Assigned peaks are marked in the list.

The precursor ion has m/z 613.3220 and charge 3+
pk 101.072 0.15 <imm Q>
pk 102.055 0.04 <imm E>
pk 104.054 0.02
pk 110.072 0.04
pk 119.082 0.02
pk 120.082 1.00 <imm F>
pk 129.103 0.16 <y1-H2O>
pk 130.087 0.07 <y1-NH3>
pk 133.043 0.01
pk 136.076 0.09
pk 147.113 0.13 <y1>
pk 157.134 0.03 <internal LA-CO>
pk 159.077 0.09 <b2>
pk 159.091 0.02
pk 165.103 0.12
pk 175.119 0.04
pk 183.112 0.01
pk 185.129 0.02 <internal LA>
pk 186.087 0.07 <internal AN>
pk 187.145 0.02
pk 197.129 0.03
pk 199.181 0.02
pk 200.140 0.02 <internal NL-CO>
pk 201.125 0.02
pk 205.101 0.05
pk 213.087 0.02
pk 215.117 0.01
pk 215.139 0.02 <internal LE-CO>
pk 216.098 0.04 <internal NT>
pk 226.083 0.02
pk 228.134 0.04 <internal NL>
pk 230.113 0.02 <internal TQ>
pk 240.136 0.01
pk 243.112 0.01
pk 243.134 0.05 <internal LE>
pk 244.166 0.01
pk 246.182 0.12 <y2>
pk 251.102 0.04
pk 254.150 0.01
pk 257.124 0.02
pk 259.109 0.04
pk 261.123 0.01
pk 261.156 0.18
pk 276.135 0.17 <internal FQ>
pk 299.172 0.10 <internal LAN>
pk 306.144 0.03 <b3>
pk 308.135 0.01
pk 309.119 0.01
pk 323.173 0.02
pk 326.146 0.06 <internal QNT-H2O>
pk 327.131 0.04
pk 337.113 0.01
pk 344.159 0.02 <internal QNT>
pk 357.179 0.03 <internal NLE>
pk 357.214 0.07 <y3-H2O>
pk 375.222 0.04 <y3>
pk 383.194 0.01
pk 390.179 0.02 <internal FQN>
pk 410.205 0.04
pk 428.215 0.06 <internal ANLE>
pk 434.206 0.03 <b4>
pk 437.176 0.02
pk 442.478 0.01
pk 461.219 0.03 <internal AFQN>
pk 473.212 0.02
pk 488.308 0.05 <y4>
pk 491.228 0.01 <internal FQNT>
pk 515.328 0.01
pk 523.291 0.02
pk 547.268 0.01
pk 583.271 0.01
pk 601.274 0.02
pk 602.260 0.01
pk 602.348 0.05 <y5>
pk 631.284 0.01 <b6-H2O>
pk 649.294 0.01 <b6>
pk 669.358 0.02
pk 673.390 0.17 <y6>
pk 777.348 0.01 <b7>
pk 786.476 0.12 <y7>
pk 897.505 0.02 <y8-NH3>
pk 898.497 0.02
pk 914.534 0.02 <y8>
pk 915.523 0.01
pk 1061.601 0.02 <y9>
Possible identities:
  SAFQNTQFQLANLEVK, 99%
Elemental formula: C82H128N22O26
Theoretical neutral mass: 1836.9370 Da
Precursor error: +3.9 ppm
Intensity explained: 73%
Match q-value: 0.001
Neutral mass: 1836.944 Da
Termini: one end was not made by the enzyme
Order taken from the database: S1-A2, N5-T6

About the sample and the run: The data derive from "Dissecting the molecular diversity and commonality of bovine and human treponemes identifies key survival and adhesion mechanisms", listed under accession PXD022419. Sample conditions: material: cell pellet. Proteins were subjected to digestion with trypsin. Instrument = Q Exactive.